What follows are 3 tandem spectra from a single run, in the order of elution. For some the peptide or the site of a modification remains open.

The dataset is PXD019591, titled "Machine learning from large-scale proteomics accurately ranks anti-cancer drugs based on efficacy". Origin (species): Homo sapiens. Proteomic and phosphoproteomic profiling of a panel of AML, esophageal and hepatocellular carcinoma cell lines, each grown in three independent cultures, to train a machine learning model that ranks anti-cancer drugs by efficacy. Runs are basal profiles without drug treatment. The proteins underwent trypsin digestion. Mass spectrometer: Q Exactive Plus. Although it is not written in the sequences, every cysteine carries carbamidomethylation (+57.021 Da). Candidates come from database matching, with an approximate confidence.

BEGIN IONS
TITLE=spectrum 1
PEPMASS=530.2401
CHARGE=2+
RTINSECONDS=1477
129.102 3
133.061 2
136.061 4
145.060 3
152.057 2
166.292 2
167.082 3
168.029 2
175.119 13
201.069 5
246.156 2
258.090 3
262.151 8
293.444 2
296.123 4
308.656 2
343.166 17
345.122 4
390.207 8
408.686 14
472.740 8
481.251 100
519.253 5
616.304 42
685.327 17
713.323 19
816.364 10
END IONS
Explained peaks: no ion series assigned
Candidate: not identified
Observed mass: 1058.466 Da

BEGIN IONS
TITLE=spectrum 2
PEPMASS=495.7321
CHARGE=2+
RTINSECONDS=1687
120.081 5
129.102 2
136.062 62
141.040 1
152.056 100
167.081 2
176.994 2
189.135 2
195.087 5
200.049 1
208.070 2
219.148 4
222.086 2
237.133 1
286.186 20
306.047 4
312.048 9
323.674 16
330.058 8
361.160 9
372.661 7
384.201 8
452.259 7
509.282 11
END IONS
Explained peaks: no ion series assigned
Candidate: unassigned
Observed mass: 989.450 Da

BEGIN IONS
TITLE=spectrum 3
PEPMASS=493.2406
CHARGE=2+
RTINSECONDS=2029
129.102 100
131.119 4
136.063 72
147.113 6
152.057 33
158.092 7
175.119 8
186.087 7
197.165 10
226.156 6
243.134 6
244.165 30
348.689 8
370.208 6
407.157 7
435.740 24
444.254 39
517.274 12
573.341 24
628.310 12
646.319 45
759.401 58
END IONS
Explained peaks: no ion series assigned
Candidate: unidentified
Observed mass: 984.467 Da